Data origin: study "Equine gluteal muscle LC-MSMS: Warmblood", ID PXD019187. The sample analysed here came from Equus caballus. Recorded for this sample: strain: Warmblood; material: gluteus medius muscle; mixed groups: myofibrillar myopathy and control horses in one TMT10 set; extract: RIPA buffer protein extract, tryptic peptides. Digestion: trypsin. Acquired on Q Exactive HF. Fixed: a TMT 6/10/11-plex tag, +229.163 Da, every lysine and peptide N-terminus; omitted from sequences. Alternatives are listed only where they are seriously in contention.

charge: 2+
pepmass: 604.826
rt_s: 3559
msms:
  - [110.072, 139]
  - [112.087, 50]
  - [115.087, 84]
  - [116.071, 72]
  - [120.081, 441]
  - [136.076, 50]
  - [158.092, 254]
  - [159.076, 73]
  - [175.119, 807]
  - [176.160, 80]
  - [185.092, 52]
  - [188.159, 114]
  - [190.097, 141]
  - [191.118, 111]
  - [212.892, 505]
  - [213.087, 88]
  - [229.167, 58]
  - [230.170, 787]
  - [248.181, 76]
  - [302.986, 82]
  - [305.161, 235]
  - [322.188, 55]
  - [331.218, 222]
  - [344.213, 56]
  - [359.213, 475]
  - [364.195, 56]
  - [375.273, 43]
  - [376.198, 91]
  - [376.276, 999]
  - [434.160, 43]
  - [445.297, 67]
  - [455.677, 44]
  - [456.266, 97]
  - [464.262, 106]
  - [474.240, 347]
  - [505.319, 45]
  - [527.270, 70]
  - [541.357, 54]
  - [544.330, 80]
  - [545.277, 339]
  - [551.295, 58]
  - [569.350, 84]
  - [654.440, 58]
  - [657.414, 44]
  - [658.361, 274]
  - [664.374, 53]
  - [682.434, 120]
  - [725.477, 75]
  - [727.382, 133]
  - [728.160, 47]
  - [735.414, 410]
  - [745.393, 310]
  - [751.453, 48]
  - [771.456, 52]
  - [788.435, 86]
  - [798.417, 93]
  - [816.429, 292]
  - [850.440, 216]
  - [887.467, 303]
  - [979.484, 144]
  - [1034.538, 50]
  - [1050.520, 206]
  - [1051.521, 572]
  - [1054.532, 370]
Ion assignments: 175.119: y1; 230.170: intact tag; 359.213: b1; 120.081: F immonium; 735.414: y7; 474.240: b2; 545.277: b3; 745.393: b5; 887.467: b7; 816.429: b6; 658.361: b4; 158.092: y1-NH3; 305.161: y2-NH3; 331.218: a1; 850.440: y8; 727.382: b5-H2O; 464.262: y4; 798.417: b6-H2O; 376.198: y3-NH3; 788.435: a6; 159.076: internal-SA; 527.270: b3-H2O; 551.295: y5; 322.188: y2; 664.374: y6; 1034.538: b8; 112.087: R-NH3 immonium
Best candidate: EDAISAAFR
ID confidence: almost certain
Modified residues: only the fixed ones
Formula: C50[13C]4H86N13[15N]O17
Share of listed intensity explained: 57%
Bond coverage: 8 of 8
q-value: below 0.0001
Residues the ladder does not order: none